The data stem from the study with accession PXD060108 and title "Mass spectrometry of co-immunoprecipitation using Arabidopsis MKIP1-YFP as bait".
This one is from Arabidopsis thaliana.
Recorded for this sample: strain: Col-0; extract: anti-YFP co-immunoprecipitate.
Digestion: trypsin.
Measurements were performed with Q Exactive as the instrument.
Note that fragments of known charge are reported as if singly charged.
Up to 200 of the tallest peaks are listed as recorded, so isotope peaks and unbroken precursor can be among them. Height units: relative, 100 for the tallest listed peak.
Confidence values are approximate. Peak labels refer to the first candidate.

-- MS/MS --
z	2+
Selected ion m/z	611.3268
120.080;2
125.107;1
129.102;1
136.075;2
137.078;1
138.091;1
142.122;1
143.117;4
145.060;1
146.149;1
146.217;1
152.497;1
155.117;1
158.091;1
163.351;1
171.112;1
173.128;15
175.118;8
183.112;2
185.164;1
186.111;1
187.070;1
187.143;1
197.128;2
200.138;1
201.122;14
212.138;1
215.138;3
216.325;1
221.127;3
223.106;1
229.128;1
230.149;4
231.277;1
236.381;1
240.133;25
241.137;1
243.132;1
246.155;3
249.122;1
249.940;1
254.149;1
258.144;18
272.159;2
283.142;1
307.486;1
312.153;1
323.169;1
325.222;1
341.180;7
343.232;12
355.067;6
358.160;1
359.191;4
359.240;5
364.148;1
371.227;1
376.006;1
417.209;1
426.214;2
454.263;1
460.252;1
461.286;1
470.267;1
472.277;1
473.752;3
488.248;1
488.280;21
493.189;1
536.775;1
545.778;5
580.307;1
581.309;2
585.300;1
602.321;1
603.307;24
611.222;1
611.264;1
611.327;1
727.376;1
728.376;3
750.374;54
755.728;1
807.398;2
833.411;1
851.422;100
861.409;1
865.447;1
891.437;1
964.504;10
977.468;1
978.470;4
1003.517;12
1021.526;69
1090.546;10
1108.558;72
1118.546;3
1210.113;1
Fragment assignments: 175.118 is y_1; 246.155 is y_2; 359.240 is y_3; 488.280 is y_4; 603.307 is y_5; 750.374 is y_6; 851.422 is y_7; 426.214 is y_7^2; 964.504 is y_8; 1021.526 is y_9; 1108.558 is y_10; 201.122 is b_2; 258.144 is b_3; 371.227 is b_4; 472.277 is b_5; 158.091 is y_1-17; 229.128 is y_2-17; 470.267 is y_4-18; 585.300 is y_5-18; 833.411 is y_7-18; 417.209 is y_7-18^2; 473.752 is y_8-18^2; 1003.517 is y_9-18; 1090.546 is y_10-18; 545.778 is y_10-18^2; 183.112 is b_2-18; 240.133 is b_3-18; 454.263 is b_5-18; 173.128 is a_2; 230.149 is a_3; 343.232 is a_4; 602.321 is precursor-18^2; 611.327 is precursor^2; 143.117 is int GL-28; 145.060 is int SG; 171.112 is int GL; 187.143 is int LT-28; 197.128 is int LT-18; 215.138 is int LT; 221.127 is int TF-28; 243.132 is int EL; 249.122 is int TF; 254.149 is int GLT-18; 272.159 is int GLT; 358.160 is int DEL; 359.191 is int SGLT; 364.148 is int TFD; 493.189 is int TFDE; 120.080 is imm F; 241.137 is b_3-18+i
Interpretation: ISGLTFDELAR (high)
Molecular formula: C54H88N14O18 | Intensity explained: 91%